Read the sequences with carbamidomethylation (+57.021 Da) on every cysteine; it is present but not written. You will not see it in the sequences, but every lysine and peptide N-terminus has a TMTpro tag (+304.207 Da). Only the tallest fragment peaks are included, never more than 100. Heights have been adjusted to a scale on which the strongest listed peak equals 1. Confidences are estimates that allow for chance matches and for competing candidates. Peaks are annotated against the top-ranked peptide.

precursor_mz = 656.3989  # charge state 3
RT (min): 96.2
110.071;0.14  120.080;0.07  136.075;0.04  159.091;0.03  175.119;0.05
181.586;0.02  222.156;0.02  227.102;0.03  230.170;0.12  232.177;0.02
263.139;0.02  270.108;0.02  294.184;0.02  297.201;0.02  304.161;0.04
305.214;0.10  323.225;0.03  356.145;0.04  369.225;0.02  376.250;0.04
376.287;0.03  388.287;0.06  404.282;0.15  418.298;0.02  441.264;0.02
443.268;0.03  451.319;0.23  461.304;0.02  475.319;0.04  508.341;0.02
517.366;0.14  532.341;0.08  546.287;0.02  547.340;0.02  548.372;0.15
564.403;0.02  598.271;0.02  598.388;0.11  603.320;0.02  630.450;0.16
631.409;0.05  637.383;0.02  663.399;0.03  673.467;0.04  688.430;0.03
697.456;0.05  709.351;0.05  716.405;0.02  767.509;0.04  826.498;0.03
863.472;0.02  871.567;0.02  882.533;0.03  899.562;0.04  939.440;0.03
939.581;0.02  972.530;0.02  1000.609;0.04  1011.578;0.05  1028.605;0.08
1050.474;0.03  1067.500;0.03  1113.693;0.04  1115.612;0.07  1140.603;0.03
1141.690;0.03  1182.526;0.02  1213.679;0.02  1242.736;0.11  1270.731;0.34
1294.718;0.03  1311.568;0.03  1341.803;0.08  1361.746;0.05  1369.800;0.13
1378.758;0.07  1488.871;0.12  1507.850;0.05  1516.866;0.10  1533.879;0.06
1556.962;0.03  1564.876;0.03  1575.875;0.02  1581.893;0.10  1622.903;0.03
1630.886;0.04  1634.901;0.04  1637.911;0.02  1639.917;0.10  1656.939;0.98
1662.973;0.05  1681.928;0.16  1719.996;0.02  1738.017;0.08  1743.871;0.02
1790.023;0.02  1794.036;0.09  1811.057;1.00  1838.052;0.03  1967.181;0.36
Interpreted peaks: 451.319: y1 +K; 598.388: y2 +F; 697.456: y3 +V; 826.498: y4 +E; 939.581: y5 +L; 1294.718: y8 +PEE; 404.282: b1 +V; 517.366: b2 +L; 673.467: b3 +R; 899.562: b5 +PE; 1028.605: b6 +E; 1141.690: b7 +L; 1270.731: b8 +E; 1369.800: b9 +V; 1516.866: b10 +F; 882.533: b5-NH3; 1011.578: b6-NH3; 376.287: a1; 871.567: a5; 1000.609: a6; 1113.693: a7; 1242.736: a8; 1341.803: a9; 1488.871: a10; 1967.181: parent; 356.145: int PEE; 598.271: int PEELE; 120.080: imm(F); 305.214: cleaved tag
Best candidate: VLRPEELEVFK - 0.99
PTMs: only the fixed ones
Theoretical neutral mass: 1966.1748 Da
Mass error: +0.0 ppm
Matched intensity: 35%
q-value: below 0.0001
Source protein: Bifunctional methylenetetrahydrofolate dehydrogenase/cyclohydrolase, mitochondrial (Mthfd2, P18155)
Location: 331-341
Measured neutral mass: 1966.175 Da
Residues whose order the peaks leave open: P4-E5

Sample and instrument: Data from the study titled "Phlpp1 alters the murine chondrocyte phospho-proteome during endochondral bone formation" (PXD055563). In terms of species, the sample is from Mus musculus. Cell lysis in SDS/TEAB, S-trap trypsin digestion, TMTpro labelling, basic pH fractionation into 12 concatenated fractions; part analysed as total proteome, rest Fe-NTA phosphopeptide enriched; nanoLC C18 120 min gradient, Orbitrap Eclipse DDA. Conditions of this sample: material: chondrocytes; extract: total protein (unenriched); fraction: 09. Protein cleavage by trypsin.